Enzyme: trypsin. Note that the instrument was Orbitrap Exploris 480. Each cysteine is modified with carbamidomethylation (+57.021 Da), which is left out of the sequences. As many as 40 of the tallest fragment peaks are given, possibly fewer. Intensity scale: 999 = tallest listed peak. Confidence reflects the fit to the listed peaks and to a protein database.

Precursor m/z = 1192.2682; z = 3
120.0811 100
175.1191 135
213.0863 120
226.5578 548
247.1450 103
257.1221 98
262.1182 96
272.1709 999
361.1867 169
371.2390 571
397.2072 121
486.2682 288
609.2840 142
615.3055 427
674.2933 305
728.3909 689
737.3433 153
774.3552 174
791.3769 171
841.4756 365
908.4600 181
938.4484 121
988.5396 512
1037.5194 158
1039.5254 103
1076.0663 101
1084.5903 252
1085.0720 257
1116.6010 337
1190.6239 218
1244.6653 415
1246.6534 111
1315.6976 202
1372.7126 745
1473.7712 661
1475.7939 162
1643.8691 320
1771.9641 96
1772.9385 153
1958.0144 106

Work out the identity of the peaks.
- y_1, 175.1191
- y_2, 272.1709
- y_3, 371.2390
- y_4, 486.2682
- y_5, 615.3055
- y_6, 728.3909
- y_7, 841.4756
- y_8, 988.5396
- y_9, 1116.6010
- y_10, 1244.6653
- y_11, 1315.6976
- y_12, 1372.7126
- y_13, 1473.7712
- y_15, 1643.8691
- y_16, 1771.9641
- y_18, 1958.0144
- y_20²⁺, 1084.5903
- y_22²⁺, 1190.6239
- b_7, 791.3769
- b_8, 938.4484
- b_9, 1037.5194
- y_20-NH3²⁺, 1076.0663
- b_6-H2O, 674.2933
- b_7-NH3, 774.3552
- int. PD, 213.0863
- int. FV, 247.1450
- int. NF, 262.1182
- int. NFV, 361.1867
- int. PLGE, 397.2072
- int. PDPLGE, 609.2840
- imm F, 120.0811

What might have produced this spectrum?
* EMGINFVFVSAPDPLGEQGLTGAQQFILEDVPR - 99%

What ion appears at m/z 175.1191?
The signal at m/z 175.1191 is annotated y_1: the last residue (R), charge 1+.